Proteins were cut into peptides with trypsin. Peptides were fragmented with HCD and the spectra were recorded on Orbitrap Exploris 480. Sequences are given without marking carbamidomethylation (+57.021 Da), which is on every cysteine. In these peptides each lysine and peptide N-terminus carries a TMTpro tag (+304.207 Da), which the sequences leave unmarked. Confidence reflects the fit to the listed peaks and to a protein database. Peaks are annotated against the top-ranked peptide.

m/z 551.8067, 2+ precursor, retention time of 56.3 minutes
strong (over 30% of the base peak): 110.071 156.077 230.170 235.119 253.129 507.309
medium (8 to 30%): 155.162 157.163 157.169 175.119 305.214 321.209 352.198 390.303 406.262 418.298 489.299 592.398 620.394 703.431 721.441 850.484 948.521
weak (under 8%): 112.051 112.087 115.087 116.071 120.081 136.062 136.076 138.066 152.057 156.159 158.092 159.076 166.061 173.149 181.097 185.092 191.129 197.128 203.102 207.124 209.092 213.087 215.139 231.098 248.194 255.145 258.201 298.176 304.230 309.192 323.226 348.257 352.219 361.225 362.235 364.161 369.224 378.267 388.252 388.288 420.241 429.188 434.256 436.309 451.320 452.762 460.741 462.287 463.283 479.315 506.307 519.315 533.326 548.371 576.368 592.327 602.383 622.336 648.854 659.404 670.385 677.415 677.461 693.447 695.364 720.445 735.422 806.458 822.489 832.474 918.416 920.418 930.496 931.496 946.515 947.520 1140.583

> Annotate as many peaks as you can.
- immonium H, 110.071
- y1-H2O+, 138.066
- y1+, 156.077
- TI-H2O internal, 197.128
- TE-CO internal, 203.102
- TE-H2O internal, 213.087
- TI internal, 215.139
- TE internal, 231.098
- y2-H2O+, 235.119
- y2+, 253.129
- cleaved tag, 305.214
- y3-H2O+, 364.161
- a1+, 378.267
- b1+, 406.262
- a2+, 479.315
- b2-H2O+, 489.299
- b2+, 507.309
- a3+, 592.398
- b3-H2O+, 602.383
- b3+, 620.394
- a4+, 693.447
- b4-H2O+, 703.431
- b4+, 721.441
- a5+, 822.489
- b5-H2O+, 832.474
- b5+, 850.484

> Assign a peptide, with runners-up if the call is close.
TTITEPH
Probability: 99%

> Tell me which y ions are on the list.
y1 and y2.

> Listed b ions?
b1, b2, b3, b4 and b5.

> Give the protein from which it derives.
Pre-mRNA-processing-splicing factor 8 (PRPF8, Q6P2Q9), residues 1959 to 1965.